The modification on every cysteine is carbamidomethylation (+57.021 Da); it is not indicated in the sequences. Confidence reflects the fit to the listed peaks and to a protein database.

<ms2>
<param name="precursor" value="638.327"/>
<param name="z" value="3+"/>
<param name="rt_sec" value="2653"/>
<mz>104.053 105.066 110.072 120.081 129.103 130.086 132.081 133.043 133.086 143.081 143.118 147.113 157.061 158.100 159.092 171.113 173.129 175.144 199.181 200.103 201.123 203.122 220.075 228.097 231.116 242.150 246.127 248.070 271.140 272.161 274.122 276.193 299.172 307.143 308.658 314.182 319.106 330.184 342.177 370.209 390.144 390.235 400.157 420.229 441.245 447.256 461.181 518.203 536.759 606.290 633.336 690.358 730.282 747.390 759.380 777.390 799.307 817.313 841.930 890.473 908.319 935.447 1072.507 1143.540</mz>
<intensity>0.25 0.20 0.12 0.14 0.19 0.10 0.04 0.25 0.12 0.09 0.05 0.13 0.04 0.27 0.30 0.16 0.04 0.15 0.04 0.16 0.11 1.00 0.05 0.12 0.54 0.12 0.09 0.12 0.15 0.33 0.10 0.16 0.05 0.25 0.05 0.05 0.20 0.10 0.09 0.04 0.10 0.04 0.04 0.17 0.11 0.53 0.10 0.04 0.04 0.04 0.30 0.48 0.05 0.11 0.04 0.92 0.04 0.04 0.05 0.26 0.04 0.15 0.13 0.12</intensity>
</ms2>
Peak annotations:
  147.113 y(1) +K
  307.143 y(2) +C
  420.229 y(3) +L
  606.290 y(5) +AD
  935.447 y(8) +SEL
  1072.507 y(9) +H
  536.759 y(9)^2+
  1143.540 y(10) +A
  841.930 y(17)^2+
  231.116 b(2) +MV
  330.184 b(3) +V
  129.103 y(1)-18
  130.086 y(1)-17
  203.122 a(2)
  200.103 AAG internal
  242.150 VAA internal
  271.140 AAAG internal
  299.172 AGAV internal
  104.053 M immonium
  110.072 H immonium
  133.043 C(cam) immonium
Rank 1: MVVAAAGAVAHSELADLCK
Certainty: 0.99
Modifications: only the fixed ones
Matched intensity: 39%
Bond coverage: 9 of 18
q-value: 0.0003
Order not fixed by the main ion series: M1-V2, A4-V9, S12-L14, A15-D16

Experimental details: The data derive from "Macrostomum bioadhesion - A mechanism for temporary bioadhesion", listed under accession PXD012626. Sample: Macrostomum lignano. Recorded for this sample: strain: DV1; material: tail tissue; extract: deglycosylated. Digestion of the proteins employed trypsin. Instrument: Q Exactive, HCD.